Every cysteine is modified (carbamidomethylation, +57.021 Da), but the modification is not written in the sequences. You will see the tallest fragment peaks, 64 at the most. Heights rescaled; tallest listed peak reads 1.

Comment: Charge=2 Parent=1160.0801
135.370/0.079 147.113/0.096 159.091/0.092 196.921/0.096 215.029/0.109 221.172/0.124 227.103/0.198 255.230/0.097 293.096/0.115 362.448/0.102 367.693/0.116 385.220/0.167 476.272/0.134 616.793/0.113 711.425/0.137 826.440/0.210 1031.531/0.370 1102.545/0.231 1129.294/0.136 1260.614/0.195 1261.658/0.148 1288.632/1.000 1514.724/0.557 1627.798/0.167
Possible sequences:
#1 RLDNIVDEFWPEISESIEK | high
Elemental formula: C104H159N25O35
Monoisotopic mass: 2318.1430 Da
Precursor mass error: +1.1 ppm
Matched intensity: 70%
Cleavages seen: 9 of 18
Neutral mass: 2318.146 Da
Fragment ions: 147.113 y1 | 159.091 Imm-W | 227.103 int PE | 385.220 b3 | 476.272 y4 | 711.425 b6 | 826.440 b7 | 1031.531 y9 | 1102.545 b9 | 1288.632 b10 | 1514.724 b12 | 1627.798 b13

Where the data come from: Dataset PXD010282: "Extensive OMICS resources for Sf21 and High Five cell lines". Organisms in this study: Spodoptera frugiperda and Trichoplusia ni. Experimental condition: strain: High Five; material: cells; extract: tryptic peptides, high pH reversed-phase prefractionated; method: MaxQuant Andromeda peak list, HCD FTMS. Proteins were cut into peptides with trypsin. The peak lists were processed by MaxQuant, which moves fragments of known charge to their 1+ m/z.